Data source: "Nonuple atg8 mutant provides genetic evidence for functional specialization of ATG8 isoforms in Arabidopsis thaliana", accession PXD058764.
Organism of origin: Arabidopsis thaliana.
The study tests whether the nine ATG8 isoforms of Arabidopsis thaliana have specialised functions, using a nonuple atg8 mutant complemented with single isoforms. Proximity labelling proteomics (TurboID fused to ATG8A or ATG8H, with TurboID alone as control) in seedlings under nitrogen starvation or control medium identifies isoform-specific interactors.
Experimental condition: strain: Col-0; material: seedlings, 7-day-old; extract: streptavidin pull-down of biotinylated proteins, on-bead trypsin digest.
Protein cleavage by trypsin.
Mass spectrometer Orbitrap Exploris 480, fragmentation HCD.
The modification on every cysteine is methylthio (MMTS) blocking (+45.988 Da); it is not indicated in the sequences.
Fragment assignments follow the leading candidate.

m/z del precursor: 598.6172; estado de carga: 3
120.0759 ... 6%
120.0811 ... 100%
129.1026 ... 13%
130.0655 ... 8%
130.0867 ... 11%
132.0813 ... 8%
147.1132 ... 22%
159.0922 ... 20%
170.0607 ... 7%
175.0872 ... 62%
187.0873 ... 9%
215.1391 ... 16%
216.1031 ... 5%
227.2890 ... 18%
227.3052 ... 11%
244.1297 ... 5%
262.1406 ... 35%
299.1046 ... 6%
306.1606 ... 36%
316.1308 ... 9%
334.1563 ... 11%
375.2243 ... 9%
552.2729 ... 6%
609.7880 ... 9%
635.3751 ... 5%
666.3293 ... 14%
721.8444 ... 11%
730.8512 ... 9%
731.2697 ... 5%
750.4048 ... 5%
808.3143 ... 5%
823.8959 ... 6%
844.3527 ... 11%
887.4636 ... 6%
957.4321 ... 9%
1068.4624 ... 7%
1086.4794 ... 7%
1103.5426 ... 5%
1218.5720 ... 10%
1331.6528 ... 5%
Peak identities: y1 (147.1132) | y2 (262.1406) | y3 (375.2243) | y5 (635.3751) | y6 (750.4048) | y7 (887.4636) | y9 (1103.5426) | y9 2+ (552.2729) | y10 (1218.5720) | y10 2+ (609.7880) | y11 (1331.6528) | y11 2+ (666.3293) | y12 2+ (730.8512) | y13 2+ (823.8959) | b2 (334.1563) | y1-H2O (129.1026) | y1-NH3 (130.0867) | y2-H2O (244.1297) | y12-H2O 2+ (721.8444) | a2 (306.1606) | internal WE (316.1308) | immonium F (120.0811) | immonium W (159.0922)
Best match: FWELDTDHDFLIDK
Assignment confidence: very strong
Mods: none; Formula: C84H116N18O26; Precursor mass error: -0.6 ppm; Matched intensity: 65%; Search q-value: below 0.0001; Observed mass: 1792.830 Da; Stretches of unproven order: T6-D7, F10-L11